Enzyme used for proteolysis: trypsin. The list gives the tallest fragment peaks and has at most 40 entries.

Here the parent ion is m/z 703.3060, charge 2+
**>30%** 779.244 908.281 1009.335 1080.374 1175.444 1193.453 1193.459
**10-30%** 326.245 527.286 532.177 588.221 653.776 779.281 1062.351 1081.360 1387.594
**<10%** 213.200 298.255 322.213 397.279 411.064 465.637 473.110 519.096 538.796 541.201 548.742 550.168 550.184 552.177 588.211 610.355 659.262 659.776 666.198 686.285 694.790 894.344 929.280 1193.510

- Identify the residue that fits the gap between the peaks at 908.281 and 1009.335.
  A gap of 101.054 fits threonine (T), residue mass 101.048.

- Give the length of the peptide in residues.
  11 residues in total.

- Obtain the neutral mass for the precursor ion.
  It comes to 1404.597 Da, via (m/z − 1.00728) × 2.

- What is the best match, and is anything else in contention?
  VILATENDY(+79.97)C(+57.02)K - 0.99

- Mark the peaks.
  1009.335: y7, 1080.374: y8, 1193.453: y9, 1175.444: y9-H2O, 908.281: y6, 779.244: y5, 588.221: y9-H2O++, 532.177: y8-NH3++, 1062.351: y8-H2O, 653.776: y10++, 326.245: b3, 550.168: y3, 694.790: prec-NH3++, 397.279: b4, 473.110: NDY(+79.97) internal, 519.096: DY(+79.97)C(+57.02) internal

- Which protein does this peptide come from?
  Zinc finger matrin-type protein 3 (ZMAT3, Q9HA38), residues 140 to 150.

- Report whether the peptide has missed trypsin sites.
  The peptide contains none.